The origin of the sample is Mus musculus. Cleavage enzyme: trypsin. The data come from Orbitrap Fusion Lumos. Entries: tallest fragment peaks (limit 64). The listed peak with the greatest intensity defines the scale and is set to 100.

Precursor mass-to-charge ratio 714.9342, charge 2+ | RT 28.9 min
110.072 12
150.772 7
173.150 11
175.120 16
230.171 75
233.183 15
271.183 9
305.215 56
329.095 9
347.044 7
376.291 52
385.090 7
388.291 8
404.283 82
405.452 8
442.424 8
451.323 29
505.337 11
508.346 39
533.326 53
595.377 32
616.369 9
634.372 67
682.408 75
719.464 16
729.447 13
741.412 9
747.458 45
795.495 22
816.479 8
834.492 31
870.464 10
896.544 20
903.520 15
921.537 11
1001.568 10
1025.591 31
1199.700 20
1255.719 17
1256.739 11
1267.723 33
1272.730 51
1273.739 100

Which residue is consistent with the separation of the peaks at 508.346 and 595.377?
The gap equals 87.031 and corresponds to serine (S), which has a residue mass of 87.032.

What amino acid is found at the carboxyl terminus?
Lysine, written K.

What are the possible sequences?
(+304.21)-VETISSGK(+304.21) - confident

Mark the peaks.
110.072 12 none
150.772 7 none
173.150 11 none
175.120 16 none
230.171 75 none
233.183 15 none
271.183 9 none
305.215 56 whole tag
329.095 9 none
347.044 7 none
376.291 52 a1
385.090 7 none
388.291 8 none
404.283 82 b1
405.452 8 none
442.424 8 none
451.323 29 y1
505.337 11 a2
508.346 39 y2
533.326 53 b2
595.377 32 y3
616.369 9 b3-H2O
634.372 67 b3
682.408 75 y4
719.464 16 a4
729.447 13 b4-H2O
741.412 9 none
747.458 45 b4
795.495 22 y5
816.479 8 b5-H2O
834.492 31 b5
870.464 10 none
896.544 20 y6
903.520 15 b6-H2O
921.537 11 b6
1001.568 10 none
1025.591 31 y7
1199.700 20 none
1255.719 17 none
1256.739 11 none
1267.723 33 none
1272.730 51 none
1273.739 100 none